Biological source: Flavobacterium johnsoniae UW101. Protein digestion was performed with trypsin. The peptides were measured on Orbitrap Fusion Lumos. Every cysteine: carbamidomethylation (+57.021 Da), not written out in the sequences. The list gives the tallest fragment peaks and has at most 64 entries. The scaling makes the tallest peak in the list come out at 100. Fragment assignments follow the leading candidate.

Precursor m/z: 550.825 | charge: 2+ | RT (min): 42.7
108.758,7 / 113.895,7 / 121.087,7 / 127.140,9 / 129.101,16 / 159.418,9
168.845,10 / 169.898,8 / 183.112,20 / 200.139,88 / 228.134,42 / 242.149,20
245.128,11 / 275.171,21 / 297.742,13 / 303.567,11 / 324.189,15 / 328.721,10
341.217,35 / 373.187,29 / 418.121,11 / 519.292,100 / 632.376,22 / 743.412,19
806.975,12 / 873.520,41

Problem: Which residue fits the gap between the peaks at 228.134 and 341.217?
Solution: Difference 113.083, in line with leucine or isoleucine (L/I) (residue mass 113.084).

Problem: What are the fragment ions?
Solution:
y4	519.292
a2	200.139
b2	228.134
y7	873.520
b3	341.217
internal PFQ	373.187
y5	632.376
y2	275.171
internal LQ	242.149
y6-NH3	743.412
y1-H2O	129.101
b3-NH3	324.189
internal PF	245.128

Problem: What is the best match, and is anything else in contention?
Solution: NLLQIPFQK
Estimated confidence: confident, 99%

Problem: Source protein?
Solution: Sterol desaturase-like protein (Fjoh_2362, A5FHC9), residues 260 to 268.

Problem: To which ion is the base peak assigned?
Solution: m/z 519.292, ion y4, the last 4 residues (PFQK), charge 1+.

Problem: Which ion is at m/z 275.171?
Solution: Assignment for m/z 275.171: y2, i.e. the last 2 residues (QK), charge 1+.